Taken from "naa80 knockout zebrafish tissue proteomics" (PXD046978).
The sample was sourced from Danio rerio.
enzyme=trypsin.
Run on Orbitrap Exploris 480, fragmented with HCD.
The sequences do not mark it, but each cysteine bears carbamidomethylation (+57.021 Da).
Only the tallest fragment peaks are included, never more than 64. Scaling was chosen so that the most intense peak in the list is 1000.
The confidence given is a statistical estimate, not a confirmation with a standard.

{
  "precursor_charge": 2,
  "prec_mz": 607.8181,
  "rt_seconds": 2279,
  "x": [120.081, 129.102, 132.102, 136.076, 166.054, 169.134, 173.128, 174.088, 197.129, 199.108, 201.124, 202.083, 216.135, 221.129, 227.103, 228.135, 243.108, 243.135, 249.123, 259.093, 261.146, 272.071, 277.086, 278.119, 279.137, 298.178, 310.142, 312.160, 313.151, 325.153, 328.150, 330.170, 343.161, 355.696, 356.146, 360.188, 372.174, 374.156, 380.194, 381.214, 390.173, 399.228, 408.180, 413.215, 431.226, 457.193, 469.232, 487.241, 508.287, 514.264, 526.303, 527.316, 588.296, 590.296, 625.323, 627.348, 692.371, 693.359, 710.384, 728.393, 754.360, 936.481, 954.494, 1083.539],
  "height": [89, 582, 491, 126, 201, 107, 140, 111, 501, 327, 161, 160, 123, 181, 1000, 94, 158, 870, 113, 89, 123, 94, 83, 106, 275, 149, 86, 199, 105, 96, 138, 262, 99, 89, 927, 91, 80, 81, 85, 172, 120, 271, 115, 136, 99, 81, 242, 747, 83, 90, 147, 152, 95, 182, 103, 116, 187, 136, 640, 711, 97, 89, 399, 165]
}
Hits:
1. NSKPVTTPEEI (prob. 0.99)
Monoisotopic mass: 1213.6190 Da; Share of listed intensity explained: 51%; Bonds covered: 6 of 10; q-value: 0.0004; Source protein: 60 kDa heat shock protein, mitochondrial (hspd1, Q803B0); Protein positions: 158-168; Residues whose order the peaks leave open: N1-S2, K3-V5, P8-E9
Fragment assignments: y(1) = 132.102 | y(2) = 261.146 | y(4) = 487.241 | y(5) = 588.296 | b(2) = 202.083 | b(5) = 526.303 | b(6) = 627.348 | b(7) = 728.393 | b(9) = 954.494 | b(10) = 1083.539 | y(2)-18 = 243.135 | y(3)-18 = 372.174 | y(4)-18 = 469.232 | b(3)-17 = 313.151 | b(5)-18 = 508.287 | b(7)-18 = 710.384 | b(7)-18(2+) = 355.696 | b(9)-18 = 936.481 | a(2) = 174.088 | PVT internal = 298.178 | TPE-18 internal = 310.142 | TPE internal = 328.150 | PEE internal = 356.146 | PVTT internal = 399.228 | TPEE internal = 457.193 | PVTTPE internal = 625.323